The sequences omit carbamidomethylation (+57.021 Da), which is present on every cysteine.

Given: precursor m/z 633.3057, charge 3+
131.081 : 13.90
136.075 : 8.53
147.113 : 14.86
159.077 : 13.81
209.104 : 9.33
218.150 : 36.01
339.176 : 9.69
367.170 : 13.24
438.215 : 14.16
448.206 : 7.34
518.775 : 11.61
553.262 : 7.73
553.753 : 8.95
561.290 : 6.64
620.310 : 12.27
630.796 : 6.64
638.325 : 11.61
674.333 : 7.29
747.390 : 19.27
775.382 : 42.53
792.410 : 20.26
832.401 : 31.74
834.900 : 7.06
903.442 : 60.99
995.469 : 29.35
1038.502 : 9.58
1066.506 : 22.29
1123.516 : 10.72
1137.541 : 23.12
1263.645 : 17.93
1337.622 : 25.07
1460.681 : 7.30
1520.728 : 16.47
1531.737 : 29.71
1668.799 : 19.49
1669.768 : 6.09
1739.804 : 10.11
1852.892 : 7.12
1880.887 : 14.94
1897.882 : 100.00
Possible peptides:
1. SAAHASLHQYAEALS(fo)DAK (prob. 90%)
Mods: formylation on S15; Theoretical neutral mass: 1896.8966 Da; Neutral mass: 1896.895 Da
Matched peaks:
ion	m/z
a2	131.081
immonium Y	136.075
y1	147.113
b2	159.077
internal AH	209.104
y2	218.150
a4	339.176
b4	367.170
b5	438.215
y4	448.206
y10-H2O++	553.262
y10-NH3++	553.753
y5	561.290
b7-H2O	620.310
y11++	630.796
b7	638.325
a8	747.390
b8	775.382
y8	832.401
y15++	834.900
b9	903.442
y9	995.469
b10	1066.506
y10	1123.516
b11	1137.541
b13	1337.622
y14	1531.737
y15	1668.799

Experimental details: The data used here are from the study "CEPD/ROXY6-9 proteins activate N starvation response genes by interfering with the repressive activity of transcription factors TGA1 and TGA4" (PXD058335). Species of origin: Arabidopsis thaliana. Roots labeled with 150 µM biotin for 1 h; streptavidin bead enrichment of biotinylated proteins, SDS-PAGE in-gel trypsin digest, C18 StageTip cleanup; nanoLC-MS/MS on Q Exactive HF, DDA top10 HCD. The sample: strain: Col-0; material: root; treatment: biotin 150 µM, 1 h; extract: streptavidin pull-down of biotinylated proteins. Peptides were produced with trypsin as the protease. Analysis was carried out on Q Exactive HF. Where isotope peaks gave a fragment's charge, it was converted to its singly charged m/z.